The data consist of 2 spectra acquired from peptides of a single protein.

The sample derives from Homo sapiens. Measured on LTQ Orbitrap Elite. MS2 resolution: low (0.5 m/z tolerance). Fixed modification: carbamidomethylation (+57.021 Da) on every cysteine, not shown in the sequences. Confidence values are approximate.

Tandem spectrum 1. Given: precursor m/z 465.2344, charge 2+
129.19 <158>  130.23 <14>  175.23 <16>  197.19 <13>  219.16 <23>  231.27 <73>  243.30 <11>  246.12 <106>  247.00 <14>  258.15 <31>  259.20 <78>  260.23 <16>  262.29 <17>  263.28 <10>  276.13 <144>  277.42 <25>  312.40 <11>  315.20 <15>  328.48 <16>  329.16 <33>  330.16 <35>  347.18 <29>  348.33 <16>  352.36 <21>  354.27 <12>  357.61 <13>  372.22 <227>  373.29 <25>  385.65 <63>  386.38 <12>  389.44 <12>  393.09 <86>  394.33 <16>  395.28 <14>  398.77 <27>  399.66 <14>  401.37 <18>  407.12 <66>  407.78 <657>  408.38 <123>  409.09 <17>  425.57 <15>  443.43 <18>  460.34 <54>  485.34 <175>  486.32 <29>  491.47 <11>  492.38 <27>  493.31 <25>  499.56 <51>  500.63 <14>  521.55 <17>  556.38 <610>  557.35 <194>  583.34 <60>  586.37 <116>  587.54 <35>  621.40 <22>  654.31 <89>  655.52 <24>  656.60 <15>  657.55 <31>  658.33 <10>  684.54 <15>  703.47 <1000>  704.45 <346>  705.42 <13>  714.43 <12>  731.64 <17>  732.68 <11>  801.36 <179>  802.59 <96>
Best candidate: KFAIGS(+79.97)AR
Confidence: 99%
Ions assigned:
246.12  y(2) +AR
583.34  y(5) +IGS(+79.97)
654.31  y(6) +A
801.36  y(7) +F
276.13  b(2) +KF
347.18  b(3) +A
460.34  b(4) +I
315.20  y(3)-H3PO4
372.22  y(4)-H3PO4
485.34  y(5)-H3PO4
556.38  y(6)-H3PO4
703.47  y(7)-H3PO4
352.36  y(7)-H3PO4++
258.15  b(2)-H2O
330.16  b(3)-NH3
586.37  b(6)-H3PO4
373.29  y(4)-H3PO4 M+1
486.32  y(5)-H3PO4 M+1
557.35  y(6)-H3PO4 M+1
587.54  b(6)-H3PO4 M+1
704.45  y(7)-H3PO4 M+1

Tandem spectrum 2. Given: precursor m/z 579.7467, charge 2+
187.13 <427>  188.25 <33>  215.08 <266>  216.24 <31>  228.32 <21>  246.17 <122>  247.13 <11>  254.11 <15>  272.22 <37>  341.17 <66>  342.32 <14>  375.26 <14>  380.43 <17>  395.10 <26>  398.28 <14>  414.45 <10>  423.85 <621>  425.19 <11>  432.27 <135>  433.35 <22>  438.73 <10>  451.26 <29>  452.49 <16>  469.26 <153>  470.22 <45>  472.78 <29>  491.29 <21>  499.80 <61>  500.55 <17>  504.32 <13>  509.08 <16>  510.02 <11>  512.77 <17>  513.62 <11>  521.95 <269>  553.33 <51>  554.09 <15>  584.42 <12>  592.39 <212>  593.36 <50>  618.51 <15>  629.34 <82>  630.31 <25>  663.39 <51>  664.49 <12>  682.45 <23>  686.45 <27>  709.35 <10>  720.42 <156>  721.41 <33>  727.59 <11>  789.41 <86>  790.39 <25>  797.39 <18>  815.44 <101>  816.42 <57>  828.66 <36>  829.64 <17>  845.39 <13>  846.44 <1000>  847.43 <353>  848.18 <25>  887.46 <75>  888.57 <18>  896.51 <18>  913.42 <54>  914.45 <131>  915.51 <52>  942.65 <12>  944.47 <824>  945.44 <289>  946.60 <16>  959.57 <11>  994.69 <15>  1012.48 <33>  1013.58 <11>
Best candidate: TLGS(+79.97)GACGEVK
Confidence: 99%
Ions assigned:
246.17  y(2) +VK
432.27  y(4) +GE
592.39  y(5) +C
663.39  y(6) +A
720.42  y(7) +G
887.46  y(8) +S(+79.97)
944.47  y(9) +G
472.78  y(9)++
215.08  b(2) +TL
272.22  b(3) +G
913.42  b(9)
1012.48  b(10) +V
228.32  y(2)-H2O
789.41  y(8)-H3PO4
846.44  y(9)-H3PO4
423.85  y(9)-H3PO4++
959.57  y(10)-H3PO4
341.17  b(4)-H3PO4
398.28  b(5)-H3PO4
469.26  b(6)-H3PO4
629.34  b(7)-H3PO4
686.45  b(8)-H3PO4
815.44  b(9)-H3PO4
914.45  b(10)-H3PO4
187.13  a(2)
433.35  y(4) M+1
470.22  b(6)-H3PO4 M+1
593.36  y(5) M+1
630.31  b(7)-H3PO4 M+1
664.49  y(6) M+1
721.41  y(7) M+1
790.39  y(8)-H3PO4 M+1
816.42  b(9)-H3PO4 M+1
847.43  y(9)-H3PO4 M+1
888.57  y(8) M+1
915.51  b(10)-H3PO4 M+1
945.44  y(9) M+1
1013.58  b(10) M+1

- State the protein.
  Serine/threonine-protein kinase Chk2 (CHEK2, O96017).

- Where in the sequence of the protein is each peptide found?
  TLGSGACGEVK (225-235), KFAIGSAR (255-262).

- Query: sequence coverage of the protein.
  Coverage: 19 of 543 residues, 3%.